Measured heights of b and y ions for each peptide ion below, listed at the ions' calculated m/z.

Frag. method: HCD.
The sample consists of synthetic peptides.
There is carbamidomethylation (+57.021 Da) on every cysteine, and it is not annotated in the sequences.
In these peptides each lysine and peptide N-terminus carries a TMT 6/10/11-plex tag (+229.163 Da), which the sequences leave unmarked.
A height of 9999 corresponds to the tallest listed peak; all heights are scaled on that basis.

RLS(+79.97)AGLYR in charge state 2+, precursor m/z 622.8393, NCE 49
(175.119 9999) [y1]
(338.182 1100) [y2]
(369.199 200) [b4²⁺]
(386.271 3300) [b1]
(451.266 300) [y3]
(499.355 200) [b2]
(508.288 600) [y4]
(579.325 1000) [y5]
(666.354 400) [b3]

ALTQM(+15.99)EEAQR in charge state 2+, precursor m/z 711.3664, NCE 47
(175.119 9398) [y1]
(301.207 9999) [b1]
(303.178 800) [y2]
(374.215 4299) [y3]
(414.291 5497) [b2]
(503.257 2400) [y4]
(515.339 3999) [b3]
(632.300 1400) [y5]
(643.398 3501) [b4]
(1119.555 300) [b8]

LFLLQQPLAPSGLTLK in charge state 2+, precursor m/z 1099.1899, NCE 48
(343.254 9999) [b1]
(376.276 2800) [y1]
(489.360 1100) [y2]
(490.323 9701) [b2]
(590.407 900) [y3]
(603.407 5097) [b3]
(703.492 100) [y4]
(716.491 1800) [b4]
(760.513 300) [y5]
(844.549 900) [b5]
(847.545 100) [y6]
(944.598 700) [y7]
(972.608 300) [b6]
(1015.635 100) [y8]

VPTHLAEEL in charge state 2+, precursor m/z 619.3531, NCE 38
(132.102 400) [y1]
(261.145 100) [y2]
(329.239 1800) [b1]
(332.703 9999) [b4²⁺]
(389.245 3899) [b5²⁺]
(424.763 3100) [b6²⁺]
(426.291 100) [b2]
(489.285 2400) [b7²⁺]
(527.339 3798) [b3]
(553.806 900) [b8²⁺]
(664.398 2800) [b4]
(777.482 500) [b5]
(848.519 200) [b6]
(977.562 100) [b7]

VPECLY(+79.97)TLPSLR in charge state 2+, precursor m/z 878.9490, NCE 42
(175.119 6000) [y1]
(288.203 1200) [y2]
(329.239 9999) [b1]
(375.235 600) [y3]
(426.291 200) [b2]
(472.288 5800) [y4]
(555.334 1100) [b3]
(585.372 1400) [y5]
(686.420 1000) [y6]
(715.365 1300) [b4]
(828.449 1000) [b5]
(929.449 600) [y7]
(1042.533 600) [y8]
(1071.478 400) [b6]
(1172.526 200) [b7]
(1202.564 400) [y9]
(1428.659 1700) [y11]

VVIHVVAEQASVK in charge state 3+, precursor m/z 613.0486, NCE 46
(329.239 1700) [b1]
(339.729 5698) [b4²⁺]
(376.276 3701) [y1]
(389.263 1000) [b5²⁺]
(428.307 5000) [b2]
(438.797 300) [b6²⁺]
(474.316 200) [b7²⁺]
(475.344 900) [y2]
(541.391 9999) [b3]
(562.376 1200) [y3]
(633.413 1000) [y4]
(678.450 1800) [b4]
(761.472 200) [y5]
(777.518 200) [b5]
(890.514 100) [y6]
(961.552 200) [y7]

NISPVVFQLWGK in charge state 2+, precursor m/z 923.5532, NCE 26
(344.213 3701) [b1]
(376.276 1600) [y1]
(433.297 4699) [y2]
(457.297 7699) [b2]
(544.329 9999) [b3]
(619.377 3999) [y3]
(651.892 300) [y9²⁺]
(732.461 1899) [y4]
(740.450 2300) [b5]
(839.519 3798) [b6]
(860.519 1899) [y5]
(986.587 1600) [b7]
(1007.588 3300) [y6]
(1106.656 1600) [y7]
(1114.646 1600) [b8]
(1205.724 300) [y8]
(1227.730 1999) [b9]
(1302.777 5097) [y9]
(1389.809 4299) [y10]
(1413.809 1200) [b10]
(1502.893 900) [y11]